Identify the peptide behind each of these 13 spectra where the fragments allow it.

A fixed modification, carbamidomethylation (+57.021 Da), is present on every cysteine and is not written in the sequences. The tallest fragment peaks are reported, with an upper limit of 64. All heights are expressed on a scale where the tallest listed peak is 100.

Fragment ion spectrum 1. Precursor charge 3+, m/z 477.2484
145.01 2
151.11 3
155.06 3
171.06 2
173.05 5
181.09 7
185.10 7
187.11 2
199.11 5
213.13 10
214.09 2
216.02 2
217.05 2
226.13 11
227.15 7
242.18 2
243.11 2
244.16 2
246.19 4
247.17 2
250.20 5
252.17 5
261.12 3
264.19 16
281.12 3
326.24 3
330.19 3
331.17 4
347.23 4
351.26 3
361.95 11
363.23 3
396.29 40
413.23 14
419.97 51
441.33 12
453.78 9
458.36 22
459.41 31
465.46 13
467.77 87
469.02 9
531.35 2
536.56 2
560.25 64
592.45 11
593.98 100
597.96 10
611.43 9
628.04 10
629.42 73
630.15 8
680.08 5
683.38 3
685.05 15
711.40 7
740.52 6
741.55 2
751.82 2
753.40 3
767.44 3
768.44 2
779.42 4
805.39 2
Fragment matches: y10(2+) 593.98 | b9(2+) 467.77 | y11(2+) 629.42 | b11(2+) 560.25 | y11(3+) 419.97 | y10(3+) 396.29 | a5 441.33 | b3-H2O 226.13 | y12(3+) 453.78 | b5 469.02 | y1 181.09 | b2 173.05 | b2-H2O 155.06 | b3 244.16
ID: ATAPQTQHVSPMR(+6) - high, 98%

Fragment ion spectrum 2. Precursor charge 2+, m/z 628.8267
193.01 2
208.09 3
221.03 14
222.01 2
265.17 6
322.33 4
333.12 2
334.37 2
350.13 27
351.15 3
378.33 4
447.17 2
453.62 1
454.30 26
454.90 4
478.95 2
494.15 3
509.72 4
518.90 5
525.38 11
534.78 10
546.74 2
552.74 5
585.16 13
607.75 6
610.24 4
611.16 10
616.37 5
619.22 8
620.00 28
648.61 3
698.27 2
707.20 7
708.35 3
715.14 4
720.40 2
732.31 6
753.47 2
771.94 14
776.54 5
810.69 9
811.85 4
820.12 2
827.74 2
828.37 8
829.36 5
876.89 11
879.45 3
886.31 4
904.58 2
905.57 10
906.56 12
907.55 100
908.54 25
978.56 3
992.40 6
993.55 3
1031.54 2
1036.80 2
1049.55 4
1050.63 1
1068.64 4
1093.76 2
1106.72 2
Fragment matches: y8 907.55 | precursor-H2O(2+) 620.00 | b3 350.13 | y8(2+) 454.30 | y8 iso1 908.54 | b2 221.03 | y4 525.38 | y2 265.17 | b9 992.40 | b7 732.31 | y9(2+) 518.90 | y3 378.33 | b8 879.45 | b3 iso1 351.15 | b9 iso1 993.55 | y6 753.47 | b3-NH3 333.12 | b4 447.17
ID: YGEPGEVFINK(+4) - high, 99%

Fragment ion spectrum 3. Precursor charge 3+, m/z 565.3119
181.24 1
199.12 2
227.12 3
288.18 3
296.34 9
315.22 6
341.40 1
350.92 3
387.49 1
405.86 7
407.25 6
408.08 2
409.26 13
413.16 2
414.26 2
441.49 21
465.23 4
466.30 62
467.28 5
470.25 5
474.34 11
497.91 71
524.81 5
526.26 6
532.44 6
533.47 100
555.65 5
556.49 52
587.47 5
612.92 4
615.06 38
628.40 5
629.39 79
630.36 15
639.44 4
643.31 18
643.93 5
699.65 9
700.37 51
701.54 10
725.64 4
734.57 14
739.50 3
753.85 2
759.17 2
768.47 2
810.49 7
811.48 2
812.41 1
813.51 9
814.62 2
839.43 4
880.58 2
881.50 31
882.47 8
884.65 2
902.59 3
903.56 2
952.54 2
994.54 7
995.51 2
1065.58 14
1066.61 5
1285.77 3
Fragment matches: b11(2+) 533.47 | y5 629.39 | b10(2+) 497.91 | y4 466.30 | y6 700.37 | b12(2+) 615.06 | b9 881.50 | b9(2+) 441.49 | b13(2+) 643.31 | y5 iso1 630.36 | b11 1065.58 | y14(2+) 734.57 | y3 409.26 | y6 iso1 701.54 | y2 296.34 | y7 813.51 | b14(2+) 699.65 | b9 iso1 882.47 | b10 994.54 | b8(2+) 405.86 | b8 810.49 | y5(2+) 315.22 | y7(2+) 407.25 | b11 iso1 1066.61 | b4 470.25 | y4 iso1 467.28 | y12(2+) 612.92 | y6(2+) 350.92 | b2 227.12 | b7 739.50 | b13 1285.77 | b10 iso1 995.51 | a2 199.12 | b8 iso1 811.48 | y7 iso1 814.62
ID: IINEPTAAAIAYGLDR(+6) - high, 99%

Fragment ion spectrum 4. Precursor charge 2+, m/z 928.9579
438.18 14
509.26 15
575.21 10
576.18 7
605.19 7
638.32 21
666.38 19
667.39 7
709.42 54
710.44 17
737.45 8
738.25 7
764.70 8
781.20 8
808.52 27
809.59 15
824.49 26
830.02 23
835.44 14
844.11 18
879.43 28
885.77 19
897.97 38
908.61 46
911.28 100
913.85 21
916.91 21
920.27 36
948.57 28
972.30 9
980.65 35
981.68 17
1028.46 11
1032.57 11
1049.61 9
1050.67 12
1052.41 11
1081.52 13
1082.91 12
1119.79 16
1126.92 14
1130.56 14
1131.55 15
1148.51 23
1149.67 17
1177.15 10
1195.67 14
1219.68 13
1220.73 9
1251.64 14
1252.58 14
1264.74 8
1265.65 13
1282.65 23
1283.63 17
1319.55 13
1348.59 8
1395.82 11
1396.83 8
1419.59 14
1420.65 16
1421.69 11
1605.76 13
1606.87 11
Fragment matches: y6 709.42 | precursor-H2O(2+) 920.27 | y9 980.65 | y8 879.43 | y7 808.52 | b11 1148.51 | y12 1282.65 | y5 638.32 | y15(2+) 844.11 | y6 iso1 710.44 | y12 iso1 1283.63 | y9 iso1 981.68 | b11 iso1 1149.67 | b11-NH3 1131.55 | y4 509.26 | y7 iso1 809.59 | b11-H2O 1130.56 | b14 1419.59 | y11 1195.67 | y3 438.18 | b12 1219.68 | y10 1081.52 | y12-NH3 1265.65 | b15 1605.76 | y13 1395.82 | b15 iso1 1606.87 | b5 575.21 | b10 1049.61 | b12 iso1 1220.73 | y13 iso1 1396.83 | b13 1348.59
ID: AVCMLSNTTAVAEAWAR(+6) - high, 99%

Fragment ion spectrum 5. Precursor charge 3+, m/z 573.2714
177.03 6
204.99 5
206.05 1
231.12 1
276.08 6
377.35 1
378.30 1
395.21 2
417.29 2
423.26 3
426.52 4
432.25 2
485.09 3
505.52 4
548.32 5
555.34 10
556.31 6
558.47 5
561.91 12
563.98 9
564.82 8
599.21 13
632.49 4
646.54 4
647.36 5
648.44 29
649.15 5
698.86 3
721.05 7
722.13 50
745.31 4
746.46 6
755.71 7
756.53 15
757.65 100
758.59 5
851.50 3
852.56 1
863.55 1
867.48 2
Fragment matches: y13(2+) 757.65 | y12(2+) 722.13 | y11(2+) 648.44 | y10(2+) 599.21 | b3 276.08 | a2 177.03 | b2 204.99 | b4 423.26
ID: GFAFVTFDDHDTVDK(+4) - fairly high, 90%

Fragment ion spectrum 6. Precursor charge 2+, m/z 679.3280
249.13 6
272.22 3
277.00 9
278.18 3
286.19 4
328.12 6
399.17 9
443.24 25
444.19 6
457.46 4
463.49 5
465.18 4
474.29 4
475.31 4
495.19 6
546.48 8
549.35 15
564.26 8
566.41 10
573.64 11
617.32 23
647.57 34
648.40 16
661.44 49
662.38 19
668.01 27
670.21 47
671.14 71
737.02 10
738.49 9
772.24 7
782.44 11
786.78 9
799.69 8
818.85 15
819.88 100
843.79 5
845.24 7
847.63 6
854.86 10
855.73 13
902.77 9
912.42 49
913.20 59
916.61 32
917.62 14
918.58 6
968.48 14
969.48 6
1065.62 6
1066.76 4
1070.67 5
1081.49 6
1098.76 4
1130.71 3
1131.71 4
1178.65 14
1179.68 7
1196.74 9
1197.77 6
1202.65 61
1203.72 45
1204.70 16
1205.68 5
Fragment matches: precursor-H2O(2+) 670.21 | y5-NH3 549.35 | y8 968.48 | y7 782.44 | y5 566.41 | b2 277.00 | y4 495.19 | a2 249.13 | y9 1081.49 | y8 iso1 969.48
ID: FEIWDTAGQER(+6) - very low, 35%

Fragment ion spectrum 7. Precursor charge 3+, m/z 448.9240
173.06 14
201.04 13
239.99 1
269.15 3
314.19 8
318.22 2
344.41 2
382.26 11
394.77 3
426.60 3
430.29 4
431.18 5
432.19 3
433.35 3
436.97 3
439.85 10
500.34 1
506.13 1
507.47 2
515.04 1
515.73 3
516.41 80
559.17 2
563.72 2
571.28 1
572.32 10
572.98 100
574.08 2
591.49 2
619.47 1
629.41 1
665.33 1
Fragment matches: y10(2+) 572.98 | y9(2+) 516.41 | a2 173.06 | b2 201.04 | y10(3+) 382.26 | b3 314.19 | y2 318.22
ID: SLLPLSTSLDHR(+6) - fairly high, 90%

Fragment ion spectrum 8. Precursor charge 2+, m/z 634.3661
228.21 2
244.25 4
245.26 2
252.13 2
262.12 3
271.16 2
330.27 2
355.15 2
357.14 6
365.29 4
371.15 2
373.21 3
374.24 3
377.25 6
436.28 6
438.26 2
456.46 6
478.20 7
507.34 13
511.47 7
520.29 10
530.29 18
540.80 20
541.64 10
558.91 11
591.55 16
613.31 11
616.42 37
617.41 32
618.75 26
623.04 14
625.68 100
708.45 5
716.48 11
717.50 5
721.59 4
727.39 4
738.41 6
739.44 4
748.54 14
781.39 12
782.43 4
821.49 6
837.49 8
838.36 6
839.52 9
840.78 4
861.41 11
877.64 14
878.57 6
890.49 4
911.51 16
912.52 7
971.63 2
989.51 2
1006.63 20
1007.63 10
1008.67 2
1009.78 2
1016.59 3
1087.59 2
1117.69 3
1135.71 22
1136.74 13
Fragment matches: precursor-H2O(2+) 625.68 | b5-NH3 616.42 | y10 1135.71 | y9 1006.63 | y8 877.64 | y7 748.54 | y5 507.34 | y10 iso1 1136.74 | b4 520.29 | y9 iso1 1007.63 | y8 iso1 878.57 | y4 436.28 | y3 365.29 | b2-H2O 244.25 | b3-NH3 374.24 | b2 262.12 | b3-H2O 373.21 | y10-H2O 1117.69 | b9 1016.59 | b10 1087.59 | y9-NH3 989.51
ID: K(+4)EEELQAALAR(+6) - high, 99%

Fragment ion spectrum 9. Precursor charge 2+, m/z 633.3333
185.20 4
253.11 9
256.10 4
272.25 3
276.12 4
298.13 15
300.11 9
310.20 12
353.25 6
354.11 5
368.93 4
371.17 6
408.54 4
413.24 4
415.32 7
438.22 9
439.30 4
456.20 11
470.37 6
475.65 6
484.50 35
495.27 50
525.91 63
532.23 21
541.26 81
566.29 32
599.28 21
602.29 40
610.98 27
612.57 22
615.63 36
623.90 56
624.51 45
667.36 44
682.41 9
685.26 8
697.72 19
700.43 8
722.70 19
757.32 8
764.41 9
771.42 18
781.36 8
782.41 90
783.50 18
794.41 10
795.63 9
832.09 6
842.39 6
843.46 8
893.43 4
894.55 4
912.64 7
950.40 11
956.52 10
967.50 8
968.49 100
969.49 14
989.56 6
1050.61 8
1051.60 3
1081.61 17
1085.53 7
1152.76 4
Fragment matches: y8 968.49 | y7 782.41 | y9(2+) 541.26 | precursor-H2O(2+) 623.90 | y4 495.27 | y6 667.36 | b4 or y8(2+) 484.50 | y5 566.29 | b5 599.28 | y7 iso1 783.50 | b7 771.42 | y9 1081.61 | b3 298.13 | y8 iso1 969.49 | y2 310.20 | y8-H2O 950.40 | b9 956.52 | b6-H2O 682.41 | y7-H2O 764.41 | y3 438.22 | b6 700.43 | b10 1085.53 | b2 185.20
ID: LAIWDTAGQER(+6) - high, 99%

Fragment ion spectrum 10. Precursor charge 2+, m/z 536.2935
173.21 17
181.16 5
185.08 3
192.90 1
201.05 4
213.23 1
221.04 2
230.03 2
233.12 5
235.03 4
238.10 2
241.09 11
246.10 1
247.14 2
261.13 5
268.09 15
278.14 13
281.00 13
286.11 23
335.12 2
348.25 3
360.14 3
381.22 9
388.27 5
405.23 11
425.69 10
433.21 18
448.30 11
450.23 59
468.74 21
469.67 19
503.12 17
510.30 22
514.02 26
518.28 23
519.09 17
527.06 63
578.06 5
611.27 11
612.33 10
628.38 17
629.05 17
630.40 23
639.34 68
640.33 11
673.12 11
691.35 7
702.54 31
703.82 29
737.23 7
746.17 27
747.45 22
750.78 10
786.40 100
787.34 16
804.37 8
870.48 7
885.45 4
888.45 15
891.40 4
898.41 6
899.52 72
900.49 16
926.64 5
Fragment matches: y6 786.40 | y7 899.52 | y5 639.34 | precursor-H2O(2+) 527.06 | y7(2+) 450.23 | b3 286.11 | y4 510.30 | b4 433.21 | b2 173.21 | y6 iso1 787.34 | y7 iso1 900.49 | y2 or b3-H2O 268.09 | a4 405.23 | y5 iso1 640.33 | y3 381.22 | b7 804.37 | b6 691.35 | y1 181.16 | b8 891.40
ID: TALFEEISR(+6) - high, 99%

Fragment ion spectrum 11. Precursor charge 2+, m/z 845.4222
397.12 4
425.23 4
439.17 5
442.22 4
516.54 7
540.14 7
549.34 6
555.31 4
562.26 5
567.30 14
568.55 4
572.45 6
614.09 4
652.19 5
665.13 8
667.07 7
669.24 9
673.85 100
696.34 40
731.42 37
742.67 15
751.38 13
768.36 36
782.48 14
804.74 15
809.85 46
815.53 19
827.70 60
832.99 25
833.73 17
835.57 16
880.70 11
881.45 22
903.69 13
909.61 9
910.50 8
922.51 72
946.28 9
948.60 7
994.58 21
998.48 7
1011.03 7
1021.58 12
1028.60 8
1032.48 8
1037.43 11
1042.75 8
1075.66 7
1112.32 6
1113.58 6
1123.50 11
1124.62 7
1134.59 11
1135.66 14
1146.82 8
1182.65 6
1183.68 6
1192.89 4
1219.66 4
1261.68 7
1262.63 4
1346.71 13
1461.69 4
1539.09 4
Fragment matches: y11(2+) 673.85 | y7 922.51 | y5 696.34 | y12(2+) 731.42 | b7 768.36 | b8 881.45 | b9 994.58 | y4 567.30 | y9 1135.66 | b7-NH3 751.38 | y11 1346.71 | y8 1021.58 | b10 1123.50 | b6 669.24 | b10 iso1 1124.62 | y4-H2O 549.34 | y3 439.17 | b6-NH3 652.19 | b5 555.31 | y12 1461.69 | y9(2+) 568.55
ID: DLDPNNVIIEQEER(+6) - high, 99%

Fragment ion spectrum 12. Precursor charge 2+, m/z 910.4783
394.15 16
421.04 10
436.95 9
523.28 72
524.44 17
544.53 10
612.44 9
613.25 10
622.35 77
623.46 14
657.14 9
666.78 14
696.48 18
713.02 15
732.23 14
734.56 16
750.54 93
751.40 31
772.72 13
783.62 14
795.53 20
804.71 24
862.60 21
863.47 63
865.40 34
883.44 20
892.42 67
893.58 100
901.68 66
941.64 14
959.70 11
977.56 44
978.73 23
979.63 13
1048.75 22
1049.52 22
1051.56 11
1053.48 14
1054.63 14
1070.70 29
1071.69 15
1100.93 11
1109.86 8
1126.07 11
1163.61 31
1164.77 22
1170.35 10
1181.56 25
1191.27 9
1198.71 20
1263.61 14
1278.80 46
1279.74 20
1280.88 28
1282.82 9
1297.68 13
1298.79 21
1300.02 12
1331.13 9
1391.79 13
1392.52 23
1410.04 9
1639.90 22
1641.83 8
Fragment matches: y6 750.54 | y5 622.35 | y4 523.28 | precursor-H2O(2+) 901.68 | y7 863.47 | y11 1278.80 | y8 977.56 | y6 iso1 751.40 | y10 1163.61 | b10 1070.70 | b11-NH3 1181.56 | y14(2+) 804.71 | y8 iso1 978.73 | y9 1048.75 | y10 iso1 1164.77 | b15 1639.90 | b11 1198.71 | y12(2+) 696.48 | y3 394.15 | b10 iso1 1071.69 | y5 iso1 623.46 | b10-NH3 1053.48 | b12 1297.68 | y12 1391.79 | b6 657.14
ID: LVSELDDANLQVENVR(+6) - high, 99%

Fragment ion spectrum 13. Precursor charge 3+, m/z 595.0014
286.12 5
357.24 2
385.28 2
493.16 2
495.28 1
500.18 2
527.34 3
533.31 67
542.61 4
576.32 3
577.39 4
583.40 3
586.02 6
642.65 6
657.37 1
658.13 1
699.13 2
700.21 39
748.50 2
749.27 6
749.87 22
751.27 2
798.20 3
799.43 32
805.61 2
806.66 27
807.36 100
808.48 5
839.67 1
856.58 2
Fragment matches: y14(2+) 807.36 | y9-H2O(2+) 533.31 | y12(2+) or b7 700.21 | b8 799.43 | y13(2+) 749.87 | y11(2+) 642.65 | b3 286.12 | y9(2+) 542.61 | a4 357.24 | b5 500.18
ID: GLDVDSLVIEHIQVNK(+4) - fairly high, 85%

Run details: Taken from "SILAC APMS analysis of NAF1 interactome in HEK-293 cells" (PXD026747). Source species: Homo sapiens. The protease here was trypsin. Acquisition instrument: LTQ Orbitrap Elite. Low-resolution MS/MS; allow 0.5 m/z on fragment masses.